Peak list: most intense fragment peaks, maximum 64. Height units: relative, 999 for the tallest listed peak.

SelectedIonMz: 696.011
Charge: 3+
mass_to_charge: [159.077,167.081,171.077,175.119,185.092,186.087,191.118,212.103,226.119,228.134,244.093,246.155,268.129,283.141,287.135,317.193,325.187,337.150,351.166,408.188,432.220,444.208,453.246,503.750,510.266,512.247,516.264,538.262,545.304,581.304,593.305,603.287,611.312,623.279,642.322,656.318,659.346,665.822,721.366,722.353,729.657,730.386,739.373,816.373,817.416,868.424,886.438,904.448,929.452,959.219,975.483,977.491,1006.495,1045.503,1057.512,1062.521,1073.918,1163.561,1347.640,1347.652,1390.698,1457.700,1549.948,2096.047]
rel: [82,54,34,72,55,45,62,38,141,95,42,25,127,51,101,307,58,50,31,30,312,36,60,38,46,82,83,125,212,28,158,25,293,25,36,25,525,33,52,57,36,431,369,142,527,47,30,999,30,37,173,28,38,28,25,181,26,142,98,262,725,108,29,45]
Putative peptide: ASAGPQVQPSTSASSANLDAAR 99%
Chemical formula: C84H140N28O34
Calculated mass: 2085.0087 Da
Cleavages seen: 17 of 21
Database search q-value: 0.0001
Residues the ladder does not order: A1-S2, A3-G4, P5-Q6, P9-S10
What each peak is: 904.448 is y9 | 817.416 is y8 | 659.346 is y6 | 730.386 is y7 | 739.373 is b8 | 432.220 is y4 | 317.193 is y3 | 611.312 is b7 | 1347.652 is y14 | 545.304 is y5 | 1062.521 is y11 | 975.483 is y10 | 593.305 is b7-H2O | 1163.561 is y12 | 226.119 is int PQ | 1457.700 is y15-H2O | 287.135 is b4 | 228.134 is int QV | 159.077 is b2 | 512.247 is b6 | 175.119 is y1 | 453.246 is int PQVQ | 325.187 is int PQV | 722.353 is b8-NH3 | 185.092 is int PS | 167.081 is int PS-H2O | 721.366 is b8-H2O | 283.141 is int GPQ | 186.087 is int AN | 212.103 is b3-H2O | 1006.495 is b11-H2O | 642.322 is y6-NH3 | 444.208 is int PSTSA | 665.822 is y14-NH3++ | 886.438 is y9-H2O | 246.155 is y2

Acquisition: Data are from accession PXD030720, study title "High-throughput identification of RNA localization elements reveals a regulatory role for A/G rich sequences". Sample from Mus musculus. Conditions of this sample: material: RNA pull-down eluate from differentiated neuronal cell lysate; extract: desthiobiotinylated RNA affinity purification. The proteins were cleaved with trypsin. Which instrument? Q Exactive HF. Where isotope peaks gave a fragment's charge, it was converted to its singly charged m/z.